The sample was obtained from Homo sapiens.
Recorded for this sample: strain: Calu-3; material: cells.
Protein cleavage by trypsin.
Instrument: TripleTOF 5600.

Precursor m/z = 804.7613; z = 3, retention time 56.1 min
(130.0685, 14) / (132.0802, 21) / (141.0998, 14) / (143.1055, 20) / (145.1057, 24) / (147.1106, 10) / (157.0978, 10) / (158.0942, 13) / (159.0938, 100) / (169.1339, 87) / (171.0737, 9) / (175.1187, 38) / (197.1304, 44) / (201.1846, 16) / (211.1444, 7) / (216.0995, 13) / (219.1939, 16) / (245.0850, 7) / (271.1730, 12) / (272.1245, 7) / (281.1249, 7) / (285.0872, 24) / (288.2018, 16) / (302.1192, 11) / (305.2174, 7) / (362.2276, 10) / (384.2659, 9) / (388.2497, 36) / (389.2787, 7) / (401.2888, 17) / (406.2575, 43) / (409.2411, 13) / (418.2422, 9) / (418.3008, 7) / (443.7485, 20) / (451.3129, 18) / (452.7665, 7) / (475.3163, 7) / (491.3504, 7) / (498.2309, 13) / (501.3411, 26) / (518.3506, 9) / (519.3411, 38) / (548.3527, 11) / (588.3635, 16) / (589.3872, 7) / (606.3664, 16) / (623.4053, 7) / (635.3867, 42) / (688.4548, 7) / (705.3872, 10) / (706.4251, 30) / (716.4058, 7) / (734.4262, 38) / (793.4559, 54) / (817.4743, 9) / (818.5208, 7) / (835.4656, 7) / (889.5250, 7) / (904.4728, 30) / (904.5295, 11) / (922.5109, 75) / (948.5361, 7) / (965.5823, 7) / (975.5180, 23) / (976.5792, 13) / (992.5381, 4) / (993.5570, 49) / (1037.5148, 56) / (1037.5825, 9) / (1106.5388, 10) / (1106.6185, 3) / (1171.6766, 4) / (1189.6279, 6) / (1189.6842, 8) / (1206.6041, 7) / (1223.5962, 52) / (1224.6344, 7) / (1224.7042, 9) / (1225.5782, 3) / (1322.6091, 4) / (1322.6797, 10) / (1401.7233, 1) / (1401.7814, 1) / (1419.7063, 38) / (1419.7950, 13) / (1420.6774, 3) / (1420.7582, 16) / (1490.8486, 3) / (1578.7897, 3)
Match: (itraq8)-TISQTSAPVWDESASFLIR (confidence 99%)
Mods: an iTRAQ 8-plex tag on the N-terminus | Formula: C101[13C]7H170N27[15N]O34 | Precursor error: -0.8 ppm | Intensity explained: 54% | Bond coverage: 16 of 18 | Organism: Homo sapiens | Measured neutral mass: 2411.262 Da | Order taken from the database: T5-S6, D11-E12
Fragment assignments: y1 175.1187, y2 288.2018, y3 401.2888, y4 548.3527, y5 635.3867, y6 706.4251, y7 793.4559, y9 1037.5148, y10 1223.5962, y11 1322.6797, y12 1419.7063, b1 406.2575, b2 519.3411, b3 606.3664, b4 734.4262, b6 922.5109, b7 993.5570, b9 1189.6842, y1-17 158.0942, y2-17 271.1730, y3-17 384.2659, y8-18 904.4728, y12-18 1401.7233, b2-18 501.3411, b3-18 588.3635, b5-18 817.4743, b9-18 1171.6766, a2 491.3504, internal PVWD 498.2309, immonium W 159.0938